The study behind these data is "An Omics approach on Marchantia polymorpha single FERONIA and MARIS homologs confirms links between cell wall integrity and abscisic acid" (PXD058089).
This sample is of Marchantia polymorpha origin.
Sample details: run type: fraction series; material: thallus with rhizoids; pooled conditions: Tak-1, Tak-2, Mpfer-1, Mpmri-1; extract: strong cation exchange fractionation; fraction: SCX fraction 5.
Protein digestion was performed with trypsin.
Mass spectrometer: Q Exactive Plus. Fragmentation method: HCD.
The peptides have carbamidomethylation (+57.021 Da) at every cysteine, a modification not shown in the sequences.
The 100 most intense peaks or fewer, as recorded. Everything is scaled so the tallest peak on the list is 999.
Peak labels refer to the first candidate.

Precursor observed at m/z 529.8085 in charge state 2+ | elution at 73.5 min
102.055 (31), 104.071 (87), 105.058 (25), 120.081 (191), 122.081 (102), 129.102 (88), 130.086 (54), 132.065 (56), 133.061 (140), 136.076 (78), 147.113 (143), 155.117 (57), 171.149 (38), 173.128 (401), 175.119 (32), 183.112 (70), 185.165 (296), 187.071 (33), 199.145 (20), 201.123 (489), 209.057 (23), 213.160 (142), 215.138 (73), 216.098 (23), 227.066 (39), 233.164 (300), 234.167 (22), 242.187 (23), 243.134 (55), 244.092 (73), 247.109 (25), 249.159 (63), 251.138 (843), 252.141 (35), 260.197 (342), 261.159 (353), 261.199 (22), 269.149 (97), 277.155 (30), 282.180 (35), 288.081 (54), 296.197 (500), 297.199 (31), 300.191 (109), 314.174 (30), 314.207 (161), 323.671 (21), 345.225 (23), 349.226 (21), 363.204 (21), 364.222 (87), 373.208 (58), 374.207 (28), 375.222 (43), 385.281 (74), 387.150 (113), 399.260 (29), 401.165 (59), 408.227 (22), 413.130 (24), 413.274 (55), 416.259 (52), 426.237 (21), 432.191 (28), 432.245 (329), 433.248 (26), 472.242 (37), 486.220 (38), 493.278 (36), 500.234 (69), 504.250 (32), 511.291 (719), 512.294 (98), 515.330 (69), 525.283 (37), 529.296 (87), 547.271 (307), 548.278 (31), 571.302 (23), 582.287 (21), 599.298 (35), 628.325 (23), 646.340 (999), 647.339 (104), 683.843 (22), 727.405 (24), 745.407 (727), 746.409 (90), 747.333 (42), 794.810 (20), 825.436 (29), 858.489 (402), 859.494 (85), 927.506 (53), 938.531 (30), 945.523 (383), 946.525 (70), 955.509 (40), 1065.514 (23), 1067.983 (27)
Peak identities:
147.11: y1
260.20: y2
375.22: y3
432.25: y4
547.27: y5
646.34: y6
323.67: y6(2+)
745.41: y7
373.21: y7(2+)
858.49: y8
945.52: y9
201.12: b2
314.21: b3
413.27: b4
129.10: y1-H2O
130.09: y1-NH3
242.19: y2-H2O
628.33: y6-H2O
927.51: y9-H2O
183.11: b2-H2O
296.20: b3-H2O
173.13: a2
385.28: a4
171.15: internal-VV-CO
185.17: internal-LV-CO
199.15: internal-VV
213.16: internal-LV
282.18: internal-SLV-H2O
288.08: internal-DGD
300.19: internal-SLV
387.15: internal-VDGD
399.26: internal-SLVV
401.17: internal-DGDL
261.20: y2 iso1
297.20: b3-H2O iso1
433.25: y4 iso1
548.28: y5 iso1
647.34: y6 iso1
746.41: y7 iso1
859.49: y8 iso1
946.53: y9 iso1
Peptide: LSLVVDGDLK
Assignment confidence: very strong, 99%
Mods: none; Intensity explained: 60%; Cleavages seen: 9 of 9; Organism: Marchantia polymorpha; Precursor neutral mass: 1057.602 Da; Order taken from the database: none